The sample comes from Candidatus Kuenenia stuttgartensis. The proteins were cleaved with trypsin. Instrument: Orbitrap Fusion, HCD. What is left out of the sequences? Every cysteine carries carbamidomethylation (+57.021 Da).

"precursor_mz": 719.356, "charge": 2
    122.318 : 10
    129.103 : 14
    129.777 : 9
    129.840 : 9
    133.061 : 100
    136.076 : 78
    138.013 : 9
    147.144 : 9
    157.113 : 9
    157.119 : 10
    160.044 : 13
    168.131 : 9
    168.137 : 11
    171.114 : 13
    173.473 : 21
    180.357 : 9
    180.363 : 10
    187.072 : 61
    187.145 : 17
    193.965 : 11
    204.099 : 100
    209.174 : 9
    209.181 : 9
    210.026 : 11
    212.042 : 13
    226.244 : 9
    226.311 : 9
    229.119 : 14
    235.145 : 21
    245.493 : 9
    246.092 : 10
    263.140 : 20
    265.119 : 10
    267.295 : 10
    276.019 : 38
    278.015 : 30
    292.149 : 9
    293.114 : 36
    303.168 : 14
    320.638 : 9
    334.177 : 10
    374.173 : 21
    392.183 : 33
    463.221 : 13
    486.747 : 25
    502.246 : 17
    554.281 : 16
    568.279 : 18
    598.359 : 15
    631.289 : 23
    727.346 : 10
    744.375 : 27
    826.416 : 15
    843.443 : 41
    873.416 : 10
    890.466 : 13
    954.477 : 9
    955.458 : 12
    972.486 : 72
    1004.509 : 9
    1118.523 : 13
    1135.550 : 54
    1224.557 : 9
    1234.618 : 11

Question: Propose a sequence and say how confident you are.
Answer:
- MNKQELVEYVAN, high, 98%

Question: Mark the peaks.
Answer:
133.061  y1
204.099  y2
303.168  y3
246.092  b2
502.246  b4
631.289  b5
744.375  b6
843.443  b7
972.486  b8
486.747  b8^2
1135.550  b9
568.279  b9^2
1234.618  b10
187.072  y2-NH3
727.346  b6-NH3
826.416  b7-NH3
954.477  b8-H2O
955.458  b8-NH3
1118.523  b9-NH3
171.114  int(VA)
229.119  int(VE)
235.145  int(YV-CO)
263.140  int(YV)
265.119  int(EY-CO)
293.114  int(EY)
334.177  int(YVA)
374.173  int(VEY-H2O)
392.183  int(VEY)
463.221  int(EYVA)
136.076  immonium Y